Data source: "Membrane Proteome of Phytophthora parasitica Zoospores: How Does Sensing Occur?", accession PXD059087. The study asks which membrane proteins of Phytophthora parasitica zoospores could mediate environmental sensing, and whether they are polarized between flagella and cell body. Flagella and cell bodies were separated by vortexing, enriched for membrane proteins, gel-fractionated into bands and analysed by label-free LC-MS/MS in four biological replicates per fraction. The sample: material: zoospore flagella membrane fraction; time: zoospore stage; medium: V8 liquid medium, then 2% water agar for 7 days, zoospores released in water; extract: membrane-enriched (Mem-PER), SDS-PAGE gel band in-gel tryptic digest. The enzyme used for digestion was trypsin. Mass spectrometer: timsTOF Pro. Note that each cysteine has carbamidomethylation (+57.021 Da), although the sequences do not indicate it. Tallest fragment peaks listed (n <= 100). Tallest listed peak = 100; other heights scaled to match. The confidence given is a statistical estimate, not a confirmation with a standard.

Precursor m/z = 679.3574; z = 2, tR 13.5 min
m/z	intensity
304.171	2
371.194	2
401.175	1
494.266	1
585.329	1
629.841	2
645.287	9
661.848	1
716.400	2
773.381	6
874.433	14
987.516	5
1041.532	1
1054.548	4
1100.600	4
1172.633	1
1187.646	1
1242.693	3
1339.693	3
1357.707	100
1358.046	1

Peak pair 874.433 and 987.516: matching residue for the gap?
The residue mass of leucine or isoleucine (L/I) is 113.084, which matches the gap of 113.083.

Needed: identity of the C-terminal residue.
Arginine, written R.

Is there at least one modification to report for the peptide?
No modification to report.

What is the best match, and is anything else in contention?
#1 DAALLTKPEDER	0.99

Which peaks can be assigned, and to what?
* 371.194 = b4
* 401.175 = y3-H2O
* 494.266 = y8++
* 585.329 = b6
* 645.287 = y5
* 773.381 = y6
* 874.433 = y7
* 987.516 = y8
* 1054.548 = b10
* 1100.600 = y9
* 1357.707 = parent

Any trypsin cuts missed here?
Zero missed sites.

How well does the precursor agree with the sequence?
The calculated m/z comes out at 679.3515, for an error of +8.6 ppm.